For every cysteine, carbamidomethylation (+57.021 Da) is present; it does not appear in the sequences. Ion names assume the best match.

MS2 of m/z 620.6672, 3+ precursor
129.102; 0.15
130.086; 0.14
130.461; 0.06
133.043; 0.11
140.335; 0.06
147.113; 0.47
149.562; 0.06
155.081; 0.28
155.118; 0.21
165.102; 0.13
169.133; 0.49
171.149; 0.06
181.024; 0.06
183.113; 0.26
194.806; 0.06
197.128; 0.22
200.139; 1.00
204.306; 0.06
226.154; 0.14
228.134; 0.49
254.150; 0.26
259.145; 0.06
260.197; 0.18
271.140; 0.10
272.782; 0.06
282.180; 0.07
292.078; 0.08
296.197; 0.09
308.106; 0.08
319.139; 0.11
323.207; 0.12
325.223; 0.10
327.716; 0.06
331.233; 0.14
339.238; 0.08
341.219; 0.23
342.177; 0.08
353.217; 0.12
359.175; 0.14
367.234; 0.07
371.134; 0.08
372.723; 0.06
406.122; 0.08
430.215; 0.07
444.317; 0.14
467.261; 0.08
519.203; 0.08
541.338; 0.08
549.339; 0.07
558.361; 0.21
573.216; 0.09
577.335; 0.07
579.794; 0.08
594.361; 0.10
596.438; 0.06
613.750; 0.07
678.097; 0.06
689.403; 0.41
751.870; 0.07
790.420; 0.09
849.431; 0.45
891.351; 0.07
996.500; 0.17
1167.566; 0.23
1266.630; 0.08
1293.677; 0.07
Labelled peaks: 129.10 = y1-H2O | 130.09 = y1-NH3 | 133.04 = Imm-C(cam) | 147.11 = y1 | 155.08 = internal GP | 169.13 = internal PV-CO | 197.13 = internal PV | 200.14 = a2 | 228.13 = b2 | 254.15 = internal GPV | 260.20 = y2 | 271.14 = internal VGN | 292.08 = internal CM | 296.20 = internal PVV | 308.11 = internal FC | 319.14 = internal GNF | 323.21 = b3-H2O | 331.23 = y3 | 341.22 = b3 | 353.22 = internal GPVV | 359.18 = internal MNL | 367.23 = internal LGPV | 406.12 = internal CMN | 430.22 = internal MNLA | 444.32 = y4 | 467.26 = internal PVVGN | 519.20 = internal CMNL | 541.34 = y5-NH3 | 558.36 = y5 | 577.34 = b6-NH3 | 594.36 = b6 | 689.40 = y6 | 849.43 = y7 | 996.50 = y8 | 1167.57 = y10 | 1266.63 = y11
Candidate sequences:
* NLLGPVVGNFCMNLAIK | 99%
Modifications: only the fixed ones
Theoretical neutral mass: 1858.9797 Da
Matched intensity: 74%
Bonds covered: 12 of 16
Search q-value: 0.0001
Source protein: Uncharacterized oxidoreductase YjmC-like (LOC115587339, A0A671UD72)
Observed mass: 1858.980 Da
Order not shown by the fragments: N1-L2, G4-V6, G8-N9

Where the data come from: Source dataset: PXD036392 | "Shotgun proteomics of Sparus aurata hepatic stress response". This one is from Sparus aurata. The proteins were cleaved with trypsin. The instrument used was Q Exactive.